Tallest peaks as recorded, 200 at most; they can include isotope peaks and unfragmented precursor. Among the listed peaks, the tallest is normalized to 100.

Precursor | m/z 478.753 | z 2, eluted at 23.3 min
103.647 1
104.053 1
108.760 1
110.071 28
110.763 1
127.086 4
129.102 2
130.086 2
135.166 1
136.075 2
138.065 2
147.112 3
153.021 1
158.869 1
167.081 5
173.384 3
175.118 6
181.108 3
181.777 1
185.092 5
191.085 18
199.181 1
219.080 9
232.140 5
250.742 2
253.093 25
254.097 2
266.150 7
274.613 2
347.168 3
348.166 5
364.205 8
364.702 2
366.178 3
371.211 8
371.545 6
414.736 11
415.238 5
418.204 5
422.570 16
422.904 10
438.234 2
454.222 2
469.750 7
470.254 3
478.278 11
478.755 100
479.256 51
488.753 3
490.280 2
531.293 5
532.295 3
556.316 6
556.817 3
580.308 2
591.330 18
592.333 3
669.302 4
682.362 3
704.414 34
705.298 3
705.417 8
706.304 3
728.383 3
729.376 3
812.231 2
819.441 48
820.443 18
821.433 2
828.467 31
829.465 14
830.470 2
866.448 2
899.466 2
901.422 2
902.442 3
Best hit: HDITAMIR - 99%
Chemical formula: C40H69N13O12S; Calculated mass: 955.4909 Da; Bonds covered: 6 of 7; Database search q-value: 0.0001; Protein: Mycothiol S-conjugate amidase (mca4, A0A0D8FSH4); Residues: 100-107; Species: Ferrimicrobium acidiphilum; Precursor neutral mass: 955.491 Da; Residues the ladder does not order: A5-M6
Fragment matches: {"175.118": "y1", "490.280": "y4", "591.330": "y5", "704.414": "y6", "819.441": "y7", "253.093": "b2", "366.178": "b3", "669.302": "b6", "348.166": "b3-H2O", "469.750": "p-H2O²⁺", "478.755": "p²⁺", "104.053": "Imm-M", "110.071": "Imm-H", "254.097": "b2+i", "470.254": "p-H2O²⁺+i", "479.256": "p²⁺+i", "592.333": "y5+i", "705.417": "y6+i", "820.443": "y7+i"}

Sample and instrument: Sample source (organism): Ferrimicrobium acidiphilum DSM 19497. Sample conditions: strain: DSM 19497; material: cells. The protein sample was treated with trypsin for digestion. Spectra were acquired by HCD fragmentation; the instrument was Orbitrap Fusion.